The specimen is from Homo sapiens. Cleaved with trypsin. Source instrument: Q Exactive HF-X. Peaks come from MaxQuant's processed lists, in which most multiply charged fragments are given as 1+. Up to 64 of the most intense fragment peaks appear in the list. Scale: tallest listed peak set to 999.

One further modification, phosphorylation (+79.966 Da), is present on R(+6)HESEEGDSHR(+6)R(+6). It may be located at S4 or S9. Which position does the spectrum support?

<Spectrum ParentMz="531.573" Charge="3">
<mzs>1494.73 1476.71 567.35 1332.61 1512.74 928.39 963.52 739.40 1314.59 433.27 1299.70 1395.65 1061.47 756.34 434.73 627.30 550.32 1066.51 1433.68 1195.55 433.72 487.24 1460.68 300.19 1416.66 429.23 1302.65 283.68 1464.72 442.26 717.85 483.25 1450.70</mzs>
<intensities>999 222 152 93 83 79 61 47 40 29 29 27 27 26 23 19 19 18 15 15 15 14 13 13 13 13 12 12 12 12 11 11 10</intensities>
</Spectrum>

The location is S4: R(+6)HES(ph)EEGDSHR(+6)R(+6). Modification at S4 explains y7^2 at 434.73, y4 at 567.35 and y6 at 739.40; modification at S9 does not.

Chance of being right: 0.99
Fragment ions:
| m/z | ion |
|---|---|
| 567.35 | y4 |
| 1332.61 | y11-H3PO4 |
| 928.39 | b8-H3PO4 |
| 739.40 | y6 |
| 1314.59 | b11-H3PO4 |
| 756.34 | b6-H3PO4 |
| 434.73 | y7^2 |
| 627.30 | b5-H3PO4 |
| 550.32 | y4-NH3 |
| 1066.51 | y9-H3PO4 |
| 1195.55 | y10-H3PO4 |
| 300.19 | b2 |
| 429.23 | b3 |